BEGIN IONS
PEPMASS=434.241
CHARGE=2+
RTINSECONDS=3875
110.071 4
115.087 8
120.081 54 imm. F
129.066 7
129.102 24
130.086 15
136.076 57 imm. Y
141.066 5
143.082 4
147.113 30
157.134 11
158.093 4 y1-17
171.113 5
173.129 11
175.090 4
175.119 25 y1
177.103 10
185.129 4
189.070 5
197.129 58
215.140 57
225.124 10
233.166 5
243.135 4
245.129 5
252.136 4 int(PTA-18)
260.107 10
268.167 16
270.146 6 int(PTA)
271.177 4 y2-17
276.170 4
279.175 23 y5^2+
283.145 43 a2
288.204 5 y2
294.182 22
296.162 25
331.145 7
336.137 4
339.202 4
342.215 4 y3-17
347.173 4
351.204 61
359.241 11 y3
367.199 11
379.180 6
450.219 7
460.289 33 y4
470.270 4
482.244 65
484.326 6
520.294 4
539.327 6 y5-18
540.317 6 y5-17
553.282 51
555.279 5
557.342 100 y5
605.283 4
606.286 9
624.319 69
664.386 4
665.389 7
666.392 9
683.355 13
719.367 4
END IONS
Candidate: YFPTALR - high
Mods: none
Formula: C42H62N10O10
Monoisotopic mass: 866.4650 Da
Bond coverage: 5 of 6
Protein: NAD-specific glutamate dehydrogenase (gdh, O53203)
Precursor neutral mass: 866.467 Da
Likely also present: ELAAMGFK [z=2] - 147.11 is y1, 243.14 is b2, 294.18 is y2, 351.20 is y3, 482.24 is y4, 553.28 is y5, 624.32 is y6

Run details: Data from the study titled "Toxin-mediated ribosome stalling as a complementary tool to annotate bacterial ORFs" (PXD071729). The analysed material came from Mycobacterium tuberculosis H37Rv. Proteins were cut into peptides with trypsin. Measured on Orbitrap Eclipse.